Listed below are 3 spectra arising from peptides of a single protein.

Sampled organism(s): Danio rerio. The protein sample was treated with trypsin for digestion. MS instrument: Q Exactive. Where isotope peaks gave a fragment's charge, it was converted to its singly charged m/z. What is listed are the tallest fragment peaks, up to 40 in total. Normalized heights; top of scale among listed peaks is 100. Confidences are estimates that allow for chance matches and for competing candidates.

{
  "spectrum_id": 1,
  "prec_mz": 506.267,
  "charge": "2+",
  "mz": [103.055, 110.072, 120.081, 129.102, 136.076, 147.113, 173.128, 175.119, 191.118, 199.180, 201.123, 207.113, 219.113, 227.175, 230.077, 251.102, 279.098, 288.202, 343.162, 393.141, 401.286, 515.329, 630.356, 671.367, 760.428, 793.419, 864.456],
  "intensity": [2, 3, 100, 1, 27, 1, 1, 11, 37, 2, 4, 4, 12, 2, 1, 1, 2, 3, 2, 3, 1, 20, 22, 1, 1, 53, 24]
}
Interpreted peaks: 175.119 -> y1 | 288.202 -> y2 | 401.286 -> y3 | 515.329 -> y4 | 630.356 -> y5 | 793.419 -> y6 | 864.456 -> y7 | 219.113 -> b2 | 191.118 -> a2 | 199.180 -> internal LI-CO | 227.175 -> internal LI | 230.077 -> internal DN | 251.102 -> internal YD-CO | 279.098 -> internal YD | 343.162 -> internal DNL | 393.141 -> internal YDN | 120.081 -> immonium F | 136.076 -> immonium Y
Possible sequences:
#1 FAYDNLIR, 99%

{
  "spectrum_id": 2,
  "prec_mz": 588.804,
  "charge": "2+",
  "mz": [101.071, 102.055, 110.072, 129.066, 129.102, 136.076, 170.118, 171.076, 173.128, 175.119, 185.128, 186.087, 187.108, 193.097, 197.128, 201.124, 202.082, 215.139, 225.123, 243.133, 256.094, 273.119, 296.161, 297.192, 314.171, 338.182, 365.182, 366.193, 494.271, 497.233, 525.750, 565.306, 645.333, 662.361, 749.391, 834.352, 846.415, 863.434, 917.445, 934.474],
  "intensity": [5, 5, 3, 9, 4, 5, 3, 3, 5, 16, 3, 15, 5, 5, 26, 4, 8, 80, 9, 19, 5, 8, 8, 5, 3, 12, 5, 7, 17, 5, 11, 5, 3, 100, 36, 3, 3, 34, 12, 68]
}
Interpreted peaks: 175.119 -> y1 | 338.182 -> y2 | 494.271 -> y4 | 565.306 -> y5 | 662.361 -> y6 | 749.391 -> y7 | 863.434 -> y8 | 934.474 -> y9 | 243.133 -> b2 | 314.171 -> b3 | 645.333 -> y6-NH3 | 366.193 -> y7-H2O++ | 846.415 -> y8-NH3 | 917.445 -> y9-NH3 | 225.123 -> b2-H2O | 296.161 -> b3-H2O | 497.233 -> b5-H2O | 102.055 -> a1 | 215.139 -> a2 | 101.071 -> internal AG-CO | 129.066 -> internal AG | 185.128 -> internal IA | 186.087 -> internal AN | 202.082 -> internal NS | 273.119 -> internal ANS | 136.076 -> immonium Y
Possible sequences:
#1 EIANSPAGVYR, 99%

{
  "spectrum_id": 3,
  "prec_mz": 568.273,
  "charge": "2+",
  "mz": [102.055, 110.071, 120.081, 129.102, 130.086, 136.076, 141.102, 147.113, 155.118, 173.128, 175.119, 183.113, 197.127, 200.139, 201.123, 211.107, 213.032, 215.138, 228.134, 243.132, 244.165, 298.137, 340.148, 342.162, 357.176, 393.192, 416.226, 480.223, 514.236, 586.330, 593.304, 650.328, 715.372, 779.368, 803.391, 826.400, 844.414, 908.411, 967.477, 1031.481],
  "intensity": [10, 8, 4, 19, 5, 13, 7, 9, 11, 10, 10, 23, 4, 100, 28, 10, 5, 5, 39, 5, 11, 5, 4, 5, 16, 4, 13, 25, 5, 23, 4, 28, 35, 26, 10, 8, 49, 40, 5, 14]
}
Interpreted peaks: 175.119 -> y1 | 393.192 -> y3 | 480.223 -> y4 | 593.304 -> y5 | 650.328 -> y6 | 779.368 -> y7 | 908.411 -> y8 | 228.134 -> b2 | 357.176 -> b3 | 416.226 -> y4-CH4SO | 586.330 -> y6-CH4SO | 715.372 -> y7-CH4SO | 844.414 -> y8-CH4SO | 211.107 -> b2-NH3 | 340.148 -> b3-NH3 | 200.139 -> a2 | 173.128 -> internal IS-CO | 183.113 -> internal IS-H2O | 201.123 -> internal IS | 215.138 -> internal LE-CO | 243.132 -> internal LE | 102.055 -> immonium E
Possible sequences:
#1 NLEEGISAM[Oxidation]R, 99%

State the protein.
Collagen alpha-2(VI) chain (col6a2, A0A8M9PVL2).

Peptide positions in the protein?
EIANSPAGVYR (270-280), FAYDNLIR (778-785), NLEEGISAMR (1027-1036).

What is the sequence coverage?
In residues: 29 of 1090, or 3%.